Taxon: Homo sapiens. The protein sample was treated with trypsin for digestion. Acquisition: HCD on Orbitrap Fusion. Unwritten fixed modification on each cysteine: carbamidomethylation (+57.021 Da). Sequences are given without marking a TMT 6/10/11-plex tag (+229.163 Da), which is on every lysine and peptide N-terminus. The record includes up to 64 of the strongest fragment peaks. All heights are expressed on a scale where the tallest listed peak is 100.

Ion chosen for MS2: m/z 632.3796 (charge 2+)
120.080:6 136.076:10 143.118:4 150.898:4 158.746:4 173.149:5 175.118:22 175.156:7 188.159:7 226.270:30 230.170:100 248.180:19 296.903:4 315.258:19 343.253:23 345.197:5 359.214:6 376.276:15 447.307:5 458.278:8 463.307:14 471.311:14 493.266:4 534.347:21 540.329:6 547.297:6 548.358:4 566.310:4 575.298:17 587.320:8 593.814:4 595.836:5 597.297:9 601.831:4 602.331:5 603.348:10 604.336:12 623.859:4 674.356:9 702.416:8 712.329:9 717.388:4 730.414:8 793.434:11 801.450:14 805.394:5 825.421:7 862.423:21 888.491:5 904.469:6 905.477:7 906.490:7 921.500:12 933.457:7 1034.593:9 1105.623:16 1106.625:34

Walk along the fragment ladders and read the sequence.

The precursor sits at m/z 632.3796 with charge 2+, so the neutral mass is 1262.745 Da.

Series: y; read from: C-terminus; start: water plus a proton (19.018):
y1 376.276: +357.258 = K(+229.16)
y2 463.307: +87.031 = S
y3 534.347: +71.040 = A
y5 793.434: +259.087 = maybe C(+57.02) + V, or M + Q; order not shown
y6 921.500: +128.066 = Q
Whole peptide (MH+) minus the last y ion: 342.25 = L/I with the terminal +229.16

Starting from a proton (1.007), the b series reads from the N-terminus:
b1 343.253: +342.246 = L/I with the terminal +229.16
b2 471.311: +128.058 = Q
b4 730.414: +259.103 = maybe C(+57.02) + V, or M + Q; order not shown
b5 801.450: +71.036 = A
b6 888.491: +87.041 = S
MH+ less water exceeds the last b ion by 357.25, corresponding to K(+229.16)

These steps get as far as LQ<259.103>ASK, leaving the gaps open. L stands for leucine or isoleucine, which have the same mass.

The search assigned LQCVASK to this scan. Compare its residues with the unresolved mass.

259.103: C(+57.02)V, 259.099 by calculation
The peptide's calculated mass is 1262.742 Da.

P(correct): 0.98
Marked peaks: cleaved tag (230.170), a1 (315.258), b1 (343.253), y1 (376.276), y2 (463.307), b2 (471.311), y3 (534.347), a3 (603.348), precursor-NH3++ (623.859), a4 (702.416), b4 (730.414), y5 (793.434), b5 (801.450), b6 (888.491), y6-NH3 (904.469), y6 (921.500)